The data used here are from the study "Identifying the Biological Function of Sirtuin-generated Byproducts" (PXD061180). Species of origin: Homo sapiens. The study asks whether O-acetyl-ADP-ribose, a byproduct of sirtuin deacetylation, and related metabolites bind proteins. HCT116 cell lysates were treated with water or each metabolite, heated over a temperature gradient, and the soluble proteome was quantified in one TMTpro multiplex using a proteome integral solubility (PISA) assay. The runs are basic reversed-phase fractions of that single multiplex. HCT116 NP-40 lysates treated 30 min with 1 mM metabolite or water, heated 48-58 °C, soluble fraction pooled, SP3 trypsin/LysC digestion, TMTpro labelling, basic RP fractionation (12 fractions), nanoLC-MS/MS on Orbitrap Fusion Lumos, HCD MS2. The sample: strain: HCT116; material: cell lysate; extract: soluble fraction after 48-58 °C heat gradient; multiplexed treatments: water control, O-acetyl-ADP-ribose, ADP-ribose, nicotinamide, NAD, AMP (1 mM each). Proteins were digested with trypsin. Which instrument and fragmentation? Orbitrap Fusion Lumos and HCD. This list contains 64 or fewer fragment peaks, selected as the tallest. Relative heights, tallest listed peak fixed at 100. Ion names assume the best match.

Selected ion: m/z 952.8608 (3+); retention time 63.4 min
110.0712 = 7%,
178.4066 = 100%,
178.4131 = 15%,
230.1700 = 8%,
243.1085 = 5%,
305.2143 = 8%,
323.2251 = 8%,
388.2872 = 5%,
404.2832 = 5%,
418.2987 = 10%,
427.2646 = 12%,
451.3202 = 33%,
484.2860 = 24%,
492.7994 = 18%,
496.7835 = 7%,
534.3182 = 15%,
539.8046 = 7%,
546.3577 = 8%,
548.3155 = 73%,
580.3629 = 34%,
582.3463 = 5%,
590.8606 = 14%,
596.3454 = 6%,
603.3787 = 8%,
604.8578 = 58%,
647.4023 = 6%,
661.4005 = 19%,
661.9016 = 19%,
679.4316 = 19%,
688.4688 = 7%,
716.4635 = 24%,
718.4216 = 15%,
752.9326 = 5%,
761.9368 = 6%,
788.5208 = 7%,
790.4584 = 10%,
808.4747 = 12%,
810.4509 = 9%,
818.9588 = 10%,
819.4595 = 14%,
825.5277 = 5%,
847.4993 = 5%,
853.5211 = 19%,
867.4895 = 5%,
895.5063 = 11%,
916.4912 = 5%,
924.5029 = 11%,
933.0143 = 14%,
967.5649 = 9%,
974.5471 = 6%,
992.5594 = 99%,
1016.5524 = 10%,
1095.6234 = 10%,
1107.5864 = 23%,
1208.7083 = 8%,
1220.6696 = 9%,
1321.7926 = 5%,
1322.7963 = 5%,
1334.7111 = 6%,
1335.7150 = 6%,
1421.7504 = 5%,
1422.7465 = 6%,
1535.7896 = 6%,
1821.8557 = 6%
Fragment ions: [(451.3202, "y1+"), (580.3629, "y2+"), (679.4316, "y3+"), (808.4747, "y4+"), (895.5063, "y5+"), (992.5594, "y6+"), (496.7835, "y6++"), (1107.5864, "y7+"), (1220.6696, "y8+"), (1334.7111, "y9+"), (1421.7504, "y10+"), (1535.7896, "y11+"), (418.2987, "b1+"), (546.3577, "b2+"), (603.3787, "b3+"), (716.4635, "b4+"), (853.5211, "b5+"), (427.2646, "b5++"), (967.5649, "b6+"), (484.2860, "b6++"), (1095.6234, "b7+"), (548.3155, "b7++"), (1208.7083, "b8+"), (604.8578, "b8++"), (1321.7926, "b9+"), (661.4005, "b9++"), (718.4216, "b10++"), (761.9368, "b11++"), (818.9588, "b12++"), (933.0143, "b14++"), (790.4584, "y4-H2O+"), (974.5471, "y6-H2O+"), (539.8046, "b7-NH3++"), (596.3454, "b8-NH3++"), (752.9326, "b11-H2O++"), (810.4509, "b12-NH3++"), (924.5029, "b14-NH3++"), (1016.5524, "b16-NH3++"), (688.4688, "a4+"), (825.5277, "a5+"), (243.1085, "internal NQ"), (110.0712, "imm(H)"), (305.2143, "tag ion"), (661.9016, "b9++ isotope"), (819.4595, "b12++ isotope"), (1322.7963, "b9+ isotope"), (1335.7150, "y9+ isotope"), (1422.7465, "y10+ isotope")]
Match: (tmtpro)-LQGLHNQLLNSNLDPSEVEK(tmtpro)
Match confidence: 99%
PTMs: a TMTpro tag on the N-terminus and a TMTpro tag on K20; Chemical formula: C112[13C]14H208N30[15N]4O40; Calculated mass: 2855.5638 Da; Mass error: -1.1 ppm; Matched intensity: 77%; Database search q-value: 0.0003; Source protein: Valine--tRNA ligase (VARS1, P26640); Position in protein: 882-901; Organism: Homo sapiens; Specificity: one end was not made by the enzyme; Order taken from the database: none